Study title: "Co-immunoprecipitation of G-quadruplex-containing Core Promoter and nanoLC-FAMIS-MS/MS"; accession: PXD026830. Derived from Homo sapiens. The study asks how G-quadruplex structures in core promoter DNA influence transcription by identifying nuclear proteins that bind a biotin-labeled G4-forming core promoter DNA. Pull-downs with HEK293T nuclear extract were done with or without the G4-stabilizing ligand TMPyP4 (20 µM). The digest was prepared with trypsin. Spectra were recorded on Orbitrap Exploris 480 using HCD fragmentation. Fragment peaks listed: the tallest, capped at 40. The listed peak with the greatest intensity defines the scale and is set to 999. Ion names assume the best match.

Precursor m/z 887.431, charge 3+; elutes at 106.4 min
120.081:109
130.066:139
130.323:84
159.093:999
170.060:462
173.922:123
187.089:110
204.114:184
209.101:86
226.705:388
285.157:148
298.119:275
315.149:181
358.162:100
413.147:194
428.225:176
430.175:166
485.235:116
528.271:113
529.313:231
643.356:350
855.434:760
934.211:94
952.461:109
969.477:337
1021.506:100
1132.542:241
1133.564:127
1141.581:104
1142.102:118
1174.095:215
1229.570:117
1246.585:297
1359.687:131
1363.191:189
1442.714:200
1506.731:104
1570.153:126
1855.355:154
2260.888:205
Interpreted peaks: 529.313 y4; 643.356 y5; 855.434 y7; 428.225 y7^2+; 969.477 y8; 485.235 y8^2+; 1132.542 y9; 1246.585 y10; 1359.687 y11; 1506.731 y12; 315.149 b2; 430.175 b3; 952.461 y8-NH3; 1229.570 y10-NH3; 1442.714 y12-CH4SO; 298.119 b2-NH3; 413.147 b3-NH3; 285.157 int VGQ; 358.162 int DLE; 159.093 immonium W
Putative IDs:
* WQDLEVGQVVM(ox)LNYNPDNPKER	90%
Backbone bonds with an ion: 10 of 21 | Residues the ladder does not order: W1-Q2, L4-V10, P16-D17, P19-R22